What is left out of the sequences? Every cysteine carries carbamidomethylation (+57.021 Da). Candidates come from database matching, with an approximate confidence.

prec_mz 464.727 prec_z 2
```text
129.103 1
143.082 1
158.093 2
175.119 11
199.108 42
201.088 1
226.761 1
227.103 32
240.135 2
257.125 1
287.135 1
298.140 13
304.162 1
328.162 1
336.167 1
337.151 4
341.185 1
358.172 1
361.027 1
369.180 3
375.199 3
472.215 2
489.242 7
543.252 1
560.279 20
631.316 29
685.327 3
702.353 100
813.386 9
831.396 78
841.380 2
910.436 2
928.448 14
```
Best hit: PEAAANAER
ID confidence: very strong, 99%
Alternative assignments: none in contention
Modifications: none
Share of listed intensity explained: 96%
Bond coverage: 8 of 8
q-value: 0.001
From protein: BATXCRISP1 (A0A1L8D673)
Precursor neutral mass: 927.439 Da
Residues whose order the peaks leave open: none
Interpreted peaks:
```text
129.103 1 n/a
143.082 1 int. AA
158.093 2 y1-NH3
175.119 11 y1
199.108 42 a2
201.088 1 int. EA
226.761 1 n/a
227.103 32 b2
240.135 2 n/a
257.125 1 int. AAN
287.135 1 y2-NH3
298.140 13 b3
304.162 1 y2
328.162 1 int. AAAN
336.167 1 n/a
337.151 4 n/a
341.185 1 n/a
358.172 1 y3-NH3
361.027 1 n/a
369.180 3 b4
375.199 3 y3
472.215 2 y4-NH3
489.242 7 y4
543.252 1 y5-NH3
560.279 20 y5
631.316 29 y6
685.327 3 y7-NH3
702.353 100 y7
813.386 9 y8-H2O
831.396 78 y8
841.380 2 n/a
910.436 2 n/a
928.448 14 prec
```

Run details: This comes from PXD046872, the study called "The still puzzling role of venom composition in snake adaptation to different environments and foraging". The sample: material: venom (pooled per species); extract: in-solution tryptic digest (FASP); setting: wild-caught, Amazon rainforest. Proteins were subjected to digestion with trypsin. Which instrument? Orbitrap Exploris 480.